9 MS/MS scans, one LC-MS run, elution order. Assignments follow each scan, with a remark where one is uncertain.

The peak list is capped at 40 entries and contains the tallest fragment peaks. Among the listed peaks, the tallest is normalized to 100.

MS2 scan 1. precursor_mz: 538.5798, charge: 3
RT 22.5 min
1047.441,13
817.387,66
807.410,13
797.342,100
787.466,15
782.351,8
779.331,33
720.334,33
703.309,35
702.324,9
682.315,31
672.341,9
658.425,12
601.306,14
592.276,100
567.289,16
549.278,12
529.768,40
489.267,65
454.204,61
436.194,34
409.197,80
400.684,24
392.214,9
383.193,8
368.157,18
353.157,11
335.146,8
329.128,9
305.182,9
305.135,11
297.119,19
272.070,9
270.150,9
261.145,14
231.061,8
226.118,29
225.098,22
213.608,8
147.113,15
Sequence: HSQTIDDPQCPSGTK (confident)
Matched intensity: 80%
Bond coverage: 12 of 14
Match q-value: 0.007
Source protein: Collagen alpha-1(IV) chain (COL4A1, P02462)
Residues: 1451-1465
What each peak is: 147.113 = y1, 225.098 = b2, 226.118 = internal-PQ, 231.061 = internal-DD, 305.182 = y3, 329.128 = internal-PQC, 335.146 = b3-H2O, 353.157 = b3, 392.214 = y4, 400.684 = y8-NH3++, 409.197 = y8++, 436.194 = b4-H2O, 454.204 = b4, 489.267 = y5, 549.278 = b5-H2O, 567.289 = b5, 592.276 = y6, 682.315 = b6, 702.324 = y7-H2O, 703.309 = y7-NH3, 720.334 = y7, 779.331 = b7-H2O, 797.342 = b7, 817.387 = y8, 1047.441 = y10

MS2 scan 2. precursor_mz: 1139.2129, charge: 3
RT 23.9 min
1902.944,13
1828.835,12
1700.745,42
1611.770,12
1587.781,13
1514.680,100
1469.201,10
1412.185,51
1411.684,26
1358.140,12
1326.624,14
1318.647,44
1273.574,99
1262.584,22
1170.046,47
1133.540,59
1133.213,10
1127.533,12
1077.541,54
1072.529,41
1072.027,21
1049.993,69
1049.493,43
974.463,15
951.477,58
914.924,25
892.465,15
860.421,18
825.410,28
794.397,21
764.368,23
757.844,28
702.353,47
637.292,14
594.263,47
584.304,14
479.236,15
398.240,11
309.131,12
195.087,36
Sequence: GHNGLDGLKGQP[+15.9949]GAP[+15.9949]GVKGEP[+15.9949]GAP[+15.9949]GENGTP[+15.9949]GQTGAR (possible)
What each peak is: 195.087 = b2, 309.131 = b3, 398.240 = internal-P[+15.9949]GVK, 479.236 = b5, 584.304 = internal-P[+15.9949]GVKGE, 594.263 = b6, 637.292 = y13++, 702.353 = y7, 757.844 = y16++, 764.368 = b8, 794.397 = b17++, 860.421 = y9, 892.465 = b9, 914.924 = y19++, 951.477 = b20++, 974.463 = y10, 1049.493 = y22++, 1049.993 = y22++ isotope, 1072.027 = b23++, 1072.529 = b23++ isotope, 1077.541 = b11, 1133.213 = precursor-H2O+++, 1133.540 = precursor-NH3+++, 1170.046 = y25++, 1262.584 = y27++, 1273.574 = y13, 1318.647 = b14, 1326.624 = y28++, 1411.684 = y30++, 1412.185 = y30++ isotope, 1469.201 = y31++, 1514.680 = y16, 1587.781 = b17, 1700.745 = y18, 1828.835 = y19

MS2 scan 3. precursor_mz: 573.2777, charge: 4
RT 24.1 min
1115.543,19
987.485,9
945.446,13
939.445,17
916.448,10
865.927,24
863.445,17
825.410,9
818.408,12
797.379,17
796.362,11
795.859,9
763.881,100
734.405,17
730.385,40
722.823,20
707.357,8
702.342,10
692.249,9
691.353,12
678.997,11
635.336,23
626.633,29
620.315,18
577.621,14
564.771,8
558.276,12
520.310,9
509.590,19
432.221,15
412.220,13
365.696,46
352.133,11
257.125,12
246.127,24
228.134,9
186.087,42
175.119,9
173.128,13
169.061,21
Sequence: GQAGVM[+15.9949]GFP[+15.9949]GP[+15.9949]KGAAGEP[+15.9949]GKAGER (likely)
What each peak is: 169.061 = b2-NH3, 175.119 = y1, 186.087 = b2, 228.134 = internal-AGV, 257.125 = b3, 352.133 = internal-M[+15.9949]GF, 365.696 = y7++, 412.220 = internal-P[+15.9949]GP[+15.9949]K, 432.221 = y4, 509.590 = y16+++, 558.276 = y12++, 577.621 = y18+++, 626.633 = y19+++, 702.342 = y22+++, 707.357 = y15++, 730.385 = y7, 763.881 = y16++, 865.927 = y18++, 916.448 = y9, 939.445 = y19++, 987.485 = y10, 1115.543 = y12

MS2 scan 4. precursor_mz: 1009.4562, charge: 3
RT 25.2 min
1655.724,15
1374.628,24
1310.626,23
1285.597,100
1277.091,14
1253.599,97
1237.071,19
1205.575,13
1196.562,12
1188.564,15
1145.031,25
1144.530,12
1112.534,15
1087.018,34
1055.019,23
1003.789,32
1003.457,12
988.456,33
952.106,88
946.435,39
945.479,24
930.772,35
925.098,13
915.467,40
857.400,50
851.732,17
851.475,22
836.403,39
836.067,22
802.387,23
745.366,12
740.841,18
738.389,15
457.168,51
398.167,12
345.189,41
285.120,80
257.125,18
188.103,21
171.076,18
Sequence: GDP[+15.9949]GNPGQDSQERGP[+15.9949]KGETGDLGPM[+15.9949]GVP[+15.9949]GR (unlikely) / GDP[+15.9949]GNPGQDSQERGP[+15.9949]KGETGDLGP[+15.9949]MGVP[+15.9949]GR (unlikely)
Positional isomers that this scan does not fully resolve.
What each peak is, assuming the first: 285.120 = internal-P[+15.9949]GN, 345.189 = y3, 398.167 = internal-PGQD, 457.168 = b5, 738.389 = y8-CH4SO, 745.366 = y7, 802.387 = y8, 851.475 = y9-CH4SO, 915.467 = y9, 952.106 = y28+++, 1003.457 = precursor-H2O+++, 1003.789 = precursor-H2O+++ isotope, 1055.019 = y21-CH4SO++, 1087.018 = y21++, 1112.534 = y22-CH4SO++, 1144.530 = y22++, 1145.031 = y22++ isotope, 1188.564 = y12, 1237.071 = y24++, 1253.599 = y25-CH4SO++, 1277.091 = y25-NH3++, 1285.597 = y25++, 1310.626 = y14-CH4SO, 1374.628 = y14

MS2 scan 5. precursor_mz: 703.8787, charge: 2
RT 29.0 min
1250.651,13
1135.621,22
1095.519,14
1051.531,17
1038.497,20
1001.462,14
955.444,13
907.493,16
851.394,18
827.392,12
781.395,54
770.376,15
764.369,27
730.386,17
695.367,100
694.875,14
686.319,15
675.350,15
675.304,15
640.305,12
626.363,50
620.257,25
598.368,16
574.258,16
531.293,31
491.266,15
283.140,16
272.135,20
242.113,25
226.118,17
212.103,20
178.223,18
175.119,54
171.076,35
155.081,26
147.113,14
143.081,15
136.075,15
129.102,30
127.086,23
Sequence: RDQLLPPSPNNR (probable)
Matched intensity: 44%
Bond coverage: 5 of 11
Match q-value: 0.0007
Source protein: Collagen alpha-1(VI) chain (COL6A1, P12109)
Residues: 711-722
What each peak is: 175.119 = y1, 212.103 = internal-PN, 272.135 = b2, 598.368 = a5, 626.363 = b5, 694.875 = precursor-H2O++, 695.367 = precursor-NH3++, 764.369 = y7-NH3, 781.395 = y7, 907.493 = b8, 1135.621 = y10, 1250.651 = y11

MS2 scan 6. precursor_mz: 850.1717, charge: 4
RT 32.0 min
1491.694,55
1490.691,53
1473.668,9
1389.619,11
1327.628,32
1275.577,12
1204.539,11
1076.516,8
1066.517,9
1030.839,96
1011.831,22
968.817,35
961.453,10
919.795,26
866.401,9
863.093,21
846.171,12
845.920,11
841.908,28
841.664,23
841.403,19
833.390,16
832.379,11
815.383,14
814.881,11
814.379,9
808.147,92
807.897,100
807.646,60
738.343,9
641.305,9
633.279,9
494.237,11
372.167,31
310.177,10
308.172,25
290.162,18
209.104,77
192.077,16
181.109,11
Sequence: GLHGEFGLP[+15.9949]GPAGPRGERGPP[+15.9949]GESGAAGP[+15.9949]TGPIGSR (unlikely) / GLHGEFGLP[+15.9949]GPAGPRGERGPP[+15.9949]GESGAAGPTGP[+15.9949]IGSR (unlikely) / GLHGEFGLP[+15.9949]GP[+15.9949]AGPRGERGPP[+15.9949]GESGAAGPTGPIGSR (unlikely) / GLHGEFGLP[+15.9949]GPAGP[+15.9949]RGERGPP[+15.9949]GESGAAGPTGPIGSR (unlikely)
Positional isomers that this scan does not fully resolve.
What each peak is, assuming the first: 290.162 = b3-H2O, 308.172 = b3, 494.237 = b5, 641.305 = b6, 807.646 = y34++++, 807.897 = y34++++ isotope, 808.147 = y34++++ 2nd isotope, 845.920 = precursor-NH3++++, 846.171 = precursor-NH3++++ isotope, 863.093 = y28+++, 919.795 = y30+++, 961.453 = y21-NH3++, 968.817 = y31+++, 1011.831 = y32+++, 1030.839 = y33+++, 1076.516 = y34+++

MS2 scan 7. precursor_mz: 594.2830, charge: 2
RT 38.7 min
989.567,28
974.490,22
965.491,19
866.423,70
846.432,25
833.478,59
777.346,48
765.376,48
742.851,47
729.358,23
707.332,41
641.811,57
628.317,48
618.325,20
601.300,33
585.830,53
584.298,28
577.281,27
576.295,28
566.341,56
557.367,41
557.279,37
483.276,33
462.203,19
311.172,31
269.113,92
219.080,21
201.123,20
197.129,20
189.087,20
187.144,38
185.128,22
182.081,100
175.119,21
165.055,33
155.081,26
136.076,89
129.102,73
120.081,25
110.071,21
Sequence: QLYNVEATSY (likely)
What each peak is: 136.076 = imm Y, 182.081 = y1, 269.113 = y2, 601.300 = b5-NH3, 618.325 = b5, 729.358 = b6-H2O

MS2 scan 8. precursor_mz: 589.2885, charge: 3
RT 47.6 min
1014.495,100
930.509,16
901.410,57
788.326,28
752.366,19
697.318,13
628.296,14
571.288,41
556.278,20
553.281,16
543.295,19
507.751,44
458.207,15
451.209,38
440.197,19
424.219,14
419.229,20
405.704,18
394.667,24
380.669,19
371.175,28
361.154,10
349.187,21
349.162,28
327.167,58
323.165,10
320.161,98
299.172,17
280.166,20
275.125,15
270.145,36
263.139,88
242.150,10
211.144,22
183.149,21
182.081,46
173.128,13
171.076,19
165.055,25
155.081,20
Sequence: HHPANAC[+57.0215]LIPIC[+57.0215]SLY (confident)
Matched intensity: 43%
Bond coverage: 7 of 14
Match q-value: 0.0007
Source protein: Aldehyde oxidase (AOX1, Q06278)
Residues: 68-82
What each peak is: 182.081 = y1, 275.125 = b2, 361.154 = internal-IC[+57.0215]S, 371.175 = internal-PIC[+57.0215], 394.667 = b7++, 451.209 = b8++, 458.207 = internal-PIC[+57.0215]S, 507.751 = b9++, 556.278 = b10++, 571.288 = internal-PIC[+57.0215]SL, 628.296 = b6, 752.366 = y6, 788.326 = b7, 901.410 = b8, 1014.495 = b9

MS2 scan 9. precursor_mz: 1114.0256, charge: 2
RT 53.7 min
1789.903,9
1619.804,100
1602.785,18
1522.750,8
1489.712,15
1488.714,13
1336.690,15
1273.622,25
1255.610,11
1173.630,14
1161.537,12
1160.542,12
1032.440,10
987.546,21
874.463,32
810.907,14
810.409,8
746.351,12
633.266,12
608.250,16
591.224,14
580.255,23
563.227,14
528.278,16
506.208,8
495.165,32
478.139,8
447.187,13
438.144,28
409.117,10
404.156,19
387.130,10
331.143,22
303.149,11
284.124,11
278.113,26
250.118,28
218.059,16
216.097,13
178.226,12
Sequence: NYC[+57.0215]GLPGEYWLGNDKISQL (confident)
Matched intensity: 72%
Bond coverage: 9 of 18
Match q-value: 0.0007
Source protein: Fibrinogen beta chain (FGB, P02675)
Residues: 314-332
What each peak is: 216.097 = internal-SQ, 218.059 = internal-C[+57.0215]G, 250.118 = a2, 278.113 = b2, 284.124 = internal-PGE, 331.143 = internal-C[+57.0215]GL, 438.144 = b3, 447.187 = internal-PGEY, 478.139 = b4-NH3, 495.165 = b4, 580.255 = a5, 591.224 = b5-NH3, 608.250 = b5, 633.266 = internal-PGEYW, 746.351 = internal-PGEYWL, 810.409 = y14++, 810.907 = y14++ isotope, 874.463 = y8, 987.546 = y9, 1173.630 = y10, 1336.690 = y11, 1522.750 = y13, 1602.785 = y14-NH3, 1619.804 = y14, 1789.903 = y16

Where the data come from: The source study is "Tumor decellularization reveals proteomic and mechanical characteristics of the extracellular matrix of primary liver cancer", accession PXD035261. Source organism: Homo sapiens. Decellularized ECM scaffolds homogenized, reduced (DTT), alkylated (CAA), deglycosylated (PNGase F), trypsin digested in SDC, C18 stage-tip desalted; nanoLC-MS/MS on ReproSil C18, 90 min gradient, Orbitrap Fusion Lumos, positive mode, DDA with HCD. Digestion protease: trypsin. Acquisition: HCD on Orbitrap Fusion Lumos.